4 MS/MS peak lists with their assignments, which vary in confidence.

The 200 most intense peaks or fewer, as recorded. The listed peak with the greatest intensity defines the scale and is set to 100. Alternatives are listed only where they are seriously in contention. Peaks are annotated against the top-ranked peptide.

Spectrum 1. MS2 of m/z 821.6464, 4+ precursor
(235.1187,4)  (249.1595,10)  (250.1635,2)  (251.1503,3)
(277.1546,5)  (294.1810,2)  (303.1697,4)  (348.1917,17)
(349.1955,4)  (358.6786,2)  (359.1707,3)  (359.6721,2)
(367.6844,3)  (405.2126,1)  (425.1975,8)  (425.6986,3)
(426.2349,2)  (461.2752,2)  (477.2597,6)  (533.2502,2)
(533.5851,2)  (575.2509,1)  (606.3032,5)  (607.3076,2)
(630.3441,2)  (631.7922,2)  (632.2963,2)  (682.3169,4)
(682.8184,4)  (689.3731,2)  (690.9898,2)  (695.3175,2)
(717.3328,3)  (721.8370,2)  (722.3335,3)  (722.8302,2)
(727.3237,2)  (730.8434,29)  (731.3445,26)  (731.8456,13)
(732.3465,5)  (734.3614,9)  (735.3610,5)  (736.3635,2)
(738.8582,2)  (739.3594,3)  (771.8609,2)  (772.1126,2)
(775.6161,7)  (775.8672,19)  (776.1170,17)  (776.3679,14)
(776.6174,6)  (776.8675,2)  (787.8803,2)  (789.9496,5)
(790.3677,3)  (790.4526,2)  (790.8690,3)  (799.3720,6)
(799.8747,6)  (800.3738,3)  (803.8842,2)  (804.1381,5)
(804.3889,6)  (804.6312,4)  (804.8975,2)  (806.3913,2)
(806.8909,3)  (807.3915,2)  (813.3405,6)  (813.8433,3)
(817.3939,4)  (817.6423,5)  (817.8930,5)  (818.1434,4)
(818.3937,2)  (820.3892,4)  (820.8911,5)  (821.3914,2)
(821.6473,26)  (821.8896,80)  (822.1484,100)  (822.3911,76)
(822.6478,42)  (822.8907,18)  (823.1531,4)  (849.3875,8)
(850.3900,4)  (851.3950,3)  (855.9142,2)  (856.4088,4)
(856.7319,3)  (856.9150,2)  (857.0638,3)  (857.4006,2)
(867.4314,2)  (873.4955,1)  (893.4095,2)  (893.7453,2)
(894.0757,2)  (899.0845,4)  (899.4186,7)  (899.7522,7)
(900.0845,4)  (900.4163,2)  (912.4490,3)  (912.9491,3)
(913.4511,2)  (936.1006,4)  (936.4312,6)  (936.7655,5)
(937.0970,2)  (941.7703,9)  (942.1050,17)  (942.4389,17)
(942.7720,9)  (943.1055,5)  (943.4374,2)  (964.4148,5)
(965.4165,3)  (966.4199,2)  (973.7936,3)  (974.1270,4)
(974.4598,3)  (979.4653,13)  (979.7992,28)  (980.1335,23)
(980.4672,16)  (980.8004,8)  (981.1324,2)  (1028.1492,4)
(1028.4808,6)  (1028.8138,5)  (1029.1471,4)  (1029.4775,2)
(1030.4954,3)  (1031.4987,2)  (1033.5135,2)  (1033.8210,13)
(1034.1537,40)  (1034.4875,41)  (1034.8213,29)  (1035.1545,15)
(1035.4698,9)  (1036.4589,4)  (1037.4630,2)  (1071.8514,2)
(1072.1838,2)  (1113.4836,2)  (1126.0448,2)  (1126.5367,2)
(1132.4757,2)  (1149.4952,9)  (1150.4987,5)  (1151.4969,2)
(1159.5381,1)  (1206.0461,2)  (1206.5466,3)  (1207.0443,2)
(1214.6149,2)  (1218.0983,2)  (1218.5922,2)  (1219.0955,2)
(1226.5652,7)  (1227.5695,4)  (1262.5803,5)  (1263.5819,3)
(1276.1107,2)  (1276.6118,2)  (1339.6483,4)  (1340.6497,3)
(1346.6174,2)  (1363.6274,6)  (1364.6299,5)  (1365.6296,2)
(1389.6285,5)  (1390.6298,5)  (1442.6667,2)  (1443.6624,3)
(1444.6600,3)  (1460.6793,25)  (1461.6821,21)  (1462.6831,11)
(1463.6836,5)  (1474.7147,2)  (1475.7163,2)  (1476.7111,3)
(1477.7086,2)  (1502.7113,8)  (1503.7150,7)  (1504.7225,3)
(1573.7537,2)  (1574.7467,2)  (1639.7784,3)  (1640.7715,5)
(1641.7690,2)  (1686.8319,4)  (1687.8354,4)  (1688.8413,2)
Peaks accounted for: 235.12 = int HP; 249.16 = int LY-CO; 250.16 = int LY-CO M+1; 251.15 = int LH; 277.15 = int LY; 348.19 = b(3); 349.20 = b(3) M+1; 358.68 = y(5)-H2O 2+; 359.17 = y(5)-NH3 2+; 359.67 = y(5)-NH3 2+ M+1; 367.68 = y(5) 2+; 405.21 = int YLQ; 425.20 = y(6) 2+; 425.70 = y(6) 2+ M+1; 426.23 = int PTLN; 461.28 = b(4); 477.26 = y(3); 533.25 = y(13) 3+; 533.59 = y(13) 3+ M+1; 575.25 = y(9) 2+; 606.30 = y(4); 607.31 = y(4) M+1; 631.79 = y(10) 2+; 632.30 = y(10) 2+ M+1; 682.32 = y(11) 2+; 682.82 = y(11) 2+ M+1; 717.33 = y(5)-NH3; 721.84 = y(12)-H2O 2+; 722.33 = y(12)-NH3 2+; 722.83 = y(12)-NH3 2+ M+1; 730.84 = y(12) 2+; 731.34 = y(12) 2+ M+1; 731.85 = y(12) 2+ M+2; 732.35 = y(12) 2+ M+3; 734.36 = y(5); 735.36 = y(5) M+1; 736.36 = y(5) M+2; 775.62 = y(25) 4+; 775.87 = y(25) 4+ M+1; 776.12 = y(25) 4+ M+2; 776.37 = y(25) 4+ M+3; 790.37 = y(13)-H2O 2+; 790.87 = y(13)-H2O 2+ M+1; 799.37 = y(13) 2+; 799.87 = y(13) 2+ M+1; 800.37 = y(13) 2+ M+2; 803.88 = y(26) 4+; 804.14 = y(26) 4+ M+1; 804.39 = y(26) 4+ M+2; 817.39 = parent-NH3 4+; 817.64 = parent-NH3 4+ M+1; 817.89 = parent-NH3 4+ M+2; 818.14 = parent-NH3 4+ M+3; 821.65 = parent 4+; 849.39 = y(6); 850.39 = y(6) M+1; 851.40 = y(6) M+2; 855.91 = y(14) 2+; 856.41 = y(14) 2+ M+1; 856.92 = y(14) 2+ M+2; 873.50 = b(7); 899.08 = y(22) 3+; 899.42 = y(22) 3+ M+1; 899.75 = y(22) 3+ M+2; 900.08 = y(22) 3+ M+3; 912.45 = b(15) 2+; 912.95 = b(15) 2+ M+1; 913.45 = b(15) 2+ M+2; 941.77 = y(23) 3+; 942.11 = y(23) 3+ M+1; 942.44 = y(23) 3+ M+2; 942.77 = y(23) 3+ M+3; 964.41 = y(7); 965.42 = y(7) M+1; 966.42 = y(7) M+2; 979.47 = y(24) 3+; 979.80 = y(24) 3+ M+1; 980.13 = y(24) 3+ M+2; 980.47 = y(24) 3+ M+3; 1033.82 = y(25) 3+; 1034.15 = y(25) 3+ M+1; 1034.49 = y(25) 3+ M+2; 1034.82 = y(25) 3+ M+3; 1132.48 = y(9)-NH3; 1149.50 = y(9); 1150.50 = y(9) M+1; 1151.50 = y(9) M+2; 1206.05 = y(20) 2+; 1206.55 = y(20) 2+ M+1; 1207.04 = y(20) 2+ M+2; 1214.61 = b(10); 1218.10 = b(21) 2+; 1218.59 = b(21) 2+ M+1; 1219.10 = b(21) 2+ M+2; 1262.58 = y(10); 1263.58 = y(10) M+1; 1339.65 = b(23) 2+; 1363.63 = y(11); 1364.63 = y(11) M+1; 1365.63 = y(11) M+2; 1442.67 = y(12)-H2O; 1443.66 = y(12)-NH3; 1444.66 = y(12)-NH3 M+1; 1460.68 = y(12); 1461.68 = y(12) M+1; 1462.68 = y(12) M+2; 1463.68 = y(12) M+3; 1573.75 = b(13); 1574.75 = b(13) M+1; 1686.83 = b(14); 1687.84 = b(14) M+1; 1688.84 = b(14) M+2
Sequence: ALYLQQRPEDETELHPTLNADDQEC(pam)KR (medium, 75%); or another sequence or form (very low, 25%)
Observed mass: 3282.556 Da

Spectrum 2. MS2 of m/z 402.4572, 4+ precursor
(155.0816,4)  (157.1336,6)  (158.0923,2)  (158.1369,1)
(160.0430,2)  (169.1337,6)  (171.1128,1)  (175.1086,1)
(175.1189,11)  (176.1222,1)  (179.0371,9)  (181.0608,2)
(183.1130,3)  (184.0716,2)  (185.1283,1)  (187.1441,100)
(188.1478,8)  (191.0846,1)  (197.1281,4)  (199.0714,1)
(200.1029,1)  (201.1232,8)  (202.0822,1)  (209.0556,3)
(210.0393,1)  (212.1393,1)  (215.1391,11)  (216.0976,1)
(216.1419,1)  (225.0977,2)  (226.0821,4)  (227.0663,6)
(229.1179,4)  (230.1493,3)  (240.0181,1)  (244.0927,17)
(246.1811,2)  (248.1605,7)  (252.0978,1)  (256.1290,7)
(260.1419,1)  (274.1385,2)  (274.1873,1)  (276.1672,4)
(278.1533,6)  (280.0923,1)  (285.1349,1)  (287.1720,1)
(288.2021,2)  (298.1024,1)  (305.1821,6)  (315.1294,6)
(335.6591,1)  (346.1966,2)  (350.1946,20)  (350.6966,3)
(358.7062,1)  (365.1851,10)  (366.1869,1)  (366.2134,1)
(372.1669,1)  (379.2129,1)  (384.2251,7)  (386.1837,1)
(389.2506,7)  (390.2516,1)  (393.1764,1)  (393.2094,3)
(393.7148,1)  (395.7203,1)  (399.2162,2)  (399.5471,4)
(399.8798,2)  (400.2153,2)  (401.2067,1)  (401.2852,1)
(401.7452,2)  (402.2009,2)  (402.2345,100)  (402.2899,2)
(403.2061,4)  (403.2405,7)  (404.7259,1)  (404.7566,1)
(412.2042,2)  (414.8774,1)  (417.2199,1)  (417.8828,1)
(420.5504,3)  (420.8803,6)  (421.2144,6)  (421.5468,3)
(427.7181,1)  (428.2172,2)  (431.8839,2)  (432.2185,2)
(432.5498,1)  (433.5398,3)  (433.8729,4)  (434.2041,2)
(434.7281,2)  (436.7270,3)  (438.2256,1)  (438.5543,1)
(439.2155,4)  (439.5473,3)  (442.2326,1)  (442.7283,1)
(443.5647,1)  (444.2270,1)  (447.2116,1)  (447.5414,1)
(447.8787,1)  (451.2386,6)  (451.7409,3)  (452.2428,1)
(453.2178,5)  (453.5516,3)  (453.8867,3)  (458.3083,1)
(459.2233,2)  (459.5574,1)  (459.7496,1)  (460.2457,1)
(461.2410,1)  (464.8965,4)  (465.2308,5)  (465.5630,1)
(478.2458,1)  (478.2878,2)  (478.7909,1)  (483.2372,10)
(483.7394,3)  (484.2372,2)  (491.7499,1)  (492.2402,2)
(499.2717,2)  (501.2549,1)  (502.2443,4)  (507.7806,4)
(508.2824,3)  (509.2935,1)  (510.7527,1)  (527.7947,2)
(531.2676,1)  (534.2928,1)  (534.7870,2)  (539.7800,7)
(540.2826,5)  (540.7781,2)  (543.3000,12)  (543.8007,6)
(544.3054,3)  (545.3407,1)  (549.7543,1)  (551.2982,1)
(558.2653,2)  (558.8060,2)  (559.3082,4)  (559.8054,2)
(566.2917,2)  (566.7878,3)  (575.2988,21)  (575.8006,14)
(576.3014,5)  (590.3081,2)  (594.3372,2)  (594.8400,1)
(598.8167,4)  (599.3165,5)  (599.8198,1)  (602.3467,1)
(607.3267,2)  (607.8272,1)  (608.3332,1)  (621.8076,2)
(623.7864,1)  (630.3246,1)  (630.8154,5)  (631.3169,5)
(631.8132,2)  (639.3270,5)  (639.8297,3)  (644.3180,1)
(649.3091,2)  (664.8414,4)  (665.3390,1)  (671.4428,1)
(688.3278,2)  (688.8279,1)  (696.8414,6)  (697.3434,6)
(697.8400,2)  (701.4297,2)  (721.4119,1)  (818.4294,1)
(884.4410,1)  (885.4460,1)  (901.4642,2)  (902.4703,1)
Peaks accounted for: 187.14 = a(2); 188.15 = a(2) M+1; 197.13 = b(2)-H2O; 215.14 = b(2); 216.14 = b(2) M+1; 260.14 = y(2)-H2O; 278.15 = y(2); 315.13 = int DQA; 365.19 = y(3); 366.19 = y(3) M+1; 372.17 = int FHS; 414.88 = b(10) 3+; 428.22 = int LDQA; 444.23 = int QAIM; 464.90 = y(11) 3+; 465.23 = y(11) 3+ M+1; 465.56 = y(11) 3+ M+2; 483.24 = y(7) 2+; 483.74 = y(7) 2+ M+1; 484.24 = y(4)-H2O; 502.24 = y(4); 531.27 = y(8)-NH3 2+; 539.78 = y(8) 2+; 540.28 = y(8) 2+ M+1; 566.29 = y(9)-H2O 2+; 566.79 = y(9)-NH3 2+; 575.30 = y(9) 2+; 575.80 = y(9) 2+ M+1; 576.30 = y(9) 2+ M+2; 630.32 = y(10)-H2O 2+; 630.82 = y(10)-NH3 2+; 631.32 = y(10)-NH3 2+ M+1; 631.81 = y(10)-NH3 2+ M+2; 639.33 = y(10) 2+; 639.83 = y(10) 2+ M+1; 649.31 = y(5); 688.33 = y(11)-NH3 2+; 688.83 = y(11)-NH3 2+ M+1; 696.84 = y(11) 2+; 697.34 = y(11) 2+ M+1; 697.84 = y(11) 2+ M+2
Sequence: TLDQAIMK(cam)FHSMK (low, 45%); or TLDQAIM(cam)KFHSMK (very low, 30%); or another sequence or form (very low, 25%)
Positional isomers that this scan does not fully resolve.
Observed mass: 1605.800 Da

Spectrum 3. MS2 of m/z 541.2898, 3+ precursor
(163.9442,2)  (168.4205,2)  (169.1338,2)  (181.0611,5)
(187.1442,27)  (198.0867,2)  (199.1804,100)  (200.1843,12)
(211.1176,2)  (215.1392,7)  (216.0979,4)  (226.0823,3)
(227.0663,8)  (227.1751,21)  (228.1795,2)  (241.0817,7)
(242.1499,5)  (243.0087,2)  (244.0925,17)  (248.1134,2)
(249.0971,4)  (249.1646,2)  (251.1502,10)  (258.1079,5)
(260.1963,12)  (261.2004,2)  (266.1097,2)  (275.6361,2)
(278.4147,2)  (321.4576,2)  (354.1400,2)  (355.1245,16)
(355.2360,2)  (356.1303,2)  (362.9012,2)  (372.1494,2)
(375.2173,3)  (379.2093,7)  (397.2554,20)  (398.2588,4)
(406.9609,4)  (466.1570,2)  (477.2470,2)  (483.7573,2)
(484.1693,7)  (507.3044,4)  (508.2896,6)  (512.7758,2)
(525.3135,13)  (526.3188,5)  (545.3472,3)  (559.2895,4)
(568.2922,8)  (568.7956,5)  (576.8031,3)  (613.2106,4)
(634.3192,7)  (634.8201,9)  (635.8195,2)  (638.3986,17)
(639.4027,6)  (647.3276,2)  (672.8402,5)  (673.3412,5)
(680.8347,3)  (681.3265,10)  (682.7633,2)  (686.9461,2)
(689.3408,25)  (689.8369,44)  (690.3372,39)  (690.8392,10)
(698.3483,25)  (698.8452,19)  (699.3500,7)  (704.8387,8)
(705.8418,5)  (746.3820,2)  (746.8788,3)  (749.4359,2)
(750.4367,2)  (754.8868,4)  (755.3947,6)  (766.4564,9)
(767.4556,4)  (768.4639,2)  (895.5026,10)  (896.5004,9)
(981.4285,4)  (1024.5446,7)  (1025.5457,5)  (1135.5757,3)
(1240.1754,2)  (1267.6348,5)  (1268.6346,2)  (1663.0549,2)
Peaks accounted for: 199.18 = a(2); 200.18 = a(2) M+1; 216.10 = int QD-CO; 227.18 = b(2); 228.18 = b(2) M+1; 242.15 = int IQ; 244.09 = int QD; 251.15 = int HL; 258.11 = int QQ(deam); 260.20 = y(2); 261.20 = y(2) M+1; 355.24 = b(3); 372.15 = int QDQ; 375.22 = y(6)-NH3 2+; 379.21 = int IQH; 397.26 = y(3); 398.26 = y(3) M+1; 507.30 = y(4)-H2O; 508.29 = y(4)-NH3; 512.78 = y(8) 2+; 525.31 = y(4); 526.32 = y(4) M+1; 568.29 = y(9)-NH3 2+; 568.80 = y(9)-NH3 2+ M+1; 576.80 = y(9) 2+; 634.32 = y(10) 2+; 634.82 = y(10) 2+ M+1; 638.40 = y(5); 639.40 = y(5) M+1; 689.34 = y(11)-H2O 2+; 689.84 = y(11)-NH3 2+; 690.34 = y(11)-NH3 2+ M+1; 690.84 = y(11)-NH3 2+ M+2; 698.35 = y(11) 2+; 698.85 = y(11) 2+ M+1; 699.35 = y(11) 2+ M+2; 746.38 = y(12)-NH3 2+; 746.88 = y(12)-NH3 2+ M+1; 749.44 = y(6)-NH3; 754.89 = y(12) 2+; 755.39 = y(12) 2+ M+1; 766.46 = y(6); 767.46 = y(6) M+1; 768.46 = y(6) M+2; 895.50 = y(7); 896.50 = y(7) M+1; 1024.54 = y(8); 1025.55 = y(8) M+1; 1135.58 = y(9)-NH3; 1267.63 = y(10); 1268.63 = y(10) M+1
Sequence: LIQDQQ(deam)EQIQHLK (high, 99%)
Calculated monoisotopic mass: 1620.8471 Da
Bond coverage: 11 of 12
Observed mass: 1620.848 Da
Order not fixed by the main ion series: L12-K13

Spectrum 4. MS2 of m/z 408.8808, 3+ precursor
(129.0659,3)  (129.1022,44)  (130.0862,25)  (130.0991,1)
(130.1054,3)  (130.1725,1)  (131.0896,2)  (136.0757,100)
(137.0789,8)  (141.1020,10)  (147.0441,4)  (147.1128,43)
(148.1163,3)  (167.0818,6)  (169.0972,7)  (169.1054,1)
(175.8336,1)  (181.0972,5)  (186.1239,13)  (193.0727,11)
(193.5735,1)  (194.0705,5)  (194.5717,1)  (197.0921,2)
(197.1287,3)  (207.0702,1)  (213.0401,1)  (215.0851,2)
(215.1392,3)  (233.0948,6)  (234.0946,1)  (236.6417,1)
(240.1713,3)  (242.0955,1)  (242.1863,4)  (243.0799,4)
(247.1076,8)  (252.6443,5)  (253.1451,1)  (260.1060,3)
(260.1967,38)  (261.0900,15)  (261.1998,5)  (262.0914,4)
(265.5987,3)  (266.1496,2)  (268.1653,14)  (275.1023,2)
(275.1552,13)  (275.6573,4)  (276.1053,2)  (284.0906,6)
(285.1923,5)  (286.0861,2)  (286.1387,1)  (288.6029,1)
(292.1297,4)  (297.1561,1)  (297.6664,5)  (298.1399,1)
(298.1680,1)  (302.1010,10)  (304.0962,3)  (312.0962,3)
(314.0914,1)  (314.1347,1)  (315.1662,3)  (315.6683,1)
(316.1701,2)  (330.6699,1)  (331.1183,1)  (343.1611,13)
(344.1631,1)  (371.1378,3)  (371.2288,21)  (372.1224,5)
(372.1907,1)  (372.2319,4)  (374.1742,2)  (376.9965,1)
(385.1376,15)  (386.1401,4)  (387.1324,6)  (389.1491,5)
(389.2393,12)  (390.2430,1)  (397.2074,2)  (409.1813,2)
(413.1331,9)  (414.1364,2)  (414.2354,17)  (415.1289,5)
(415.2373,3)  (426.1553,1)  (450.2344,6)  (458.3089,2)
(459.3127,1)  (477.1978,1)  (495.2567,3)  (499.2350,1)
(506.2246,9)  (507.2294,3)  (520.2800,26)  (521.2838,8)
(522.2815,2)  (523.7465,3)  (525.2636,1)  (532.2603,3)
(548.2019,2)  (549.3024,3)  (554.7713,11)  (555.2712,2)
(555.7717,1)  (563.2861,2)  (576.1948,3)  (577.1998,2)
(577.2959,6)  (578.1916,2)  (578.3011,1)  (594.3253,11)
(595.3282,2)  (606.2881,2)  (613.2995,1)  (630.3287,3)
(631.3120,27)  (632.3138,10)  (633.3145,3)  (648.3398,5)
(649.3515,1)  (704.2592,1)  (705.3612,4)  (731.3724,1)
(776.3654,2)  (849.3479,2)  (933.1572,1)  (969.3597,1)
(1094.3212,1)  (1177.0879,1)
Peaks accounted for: 129.10 = y(1)-H2O; 130.09 = y(1)-NH3; 130.11 = y(1)-H2O M+1; 136.08 = immonium Y; 137.08 = immonium Y M+1; 147.11 = y(1); 148.12 = y(1) M+1; 233.09 = int ME-CO; 242.19 = y(2)-H2O; 243.08 = int ME-H2O; 260.11 = int QM; 260.20 = y(2); 261.09 = int ME; 261.20 = y(2) M+1; 262.09 = int ME M+1; 268.17 = b(2)-NH3; 285.19 = b(2); 292.13 = int YQ; 297.16 = int K(cam)E-H2O; 315.17 = int K(cam)E; 371.14 = int QME-H2O; 371.23 = y(3)-H2O; 372.23 = y(3)-H2O M+1; 374.17 = int MEL; 389.15 = int QME; 389.24 = y(3); 390.24 = y(3) M+1; 397.21 = b(3)-NH3; 414.24 = b(3); 415.24 = b(3) M+1; 520.28 = y(4); 521.28 = y(4) M+1; 549.30 = a(4); 554.77 = y(8)-NH3 2+; 555.27 = y(8)-NH3 2+ M+1; 555.77 = y(8)-NH3 2+ M+2; 563.29 = y(8) 2+; 577.30 = b(4); 578.30 = b(4) M+1; 606.29 = int K(cam)EYQ; 630.33 = y(5)-H2O; 631.31 = y(5)-NH3; 632.31 = y(5)-NH3 M+1; 633.31 = y(5)-NH3 M+2; 648.34 = y(5); 705.36 = b(5)
Sequence: VK(cam)EYQMELK (medium, 65%); or (cam)-VKEYQMELK (very low, 10%); or another sequence or form (very low, 25%)
Positional isomers that this scan does not fully resolve.
Observed mass: 1223.621 Da

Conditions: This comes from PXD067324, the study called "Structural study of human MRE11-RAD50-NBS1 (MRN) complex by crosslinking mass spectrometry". Sampled organism(s): Homo sapiens. MRN (Expi293F) with 80 bp dsDNA, ATP and ATM crosslinked with BS3, SDS-PAGE, in-gel trypsin digestion, C18 StageTips; EASY-nLC 1200 55 cm C18 column, Orbitrap Exploris 480 DDA top10, stepped HCD; xiSEARCH crosslink search. Enzyme used for proteolysis: trypsin. Tandem mass spectra were obtained on Orbitrap Exploris 480. Multiply charged fragments may be listed at their singly charged m/z, since the data were charge-deconvoluted.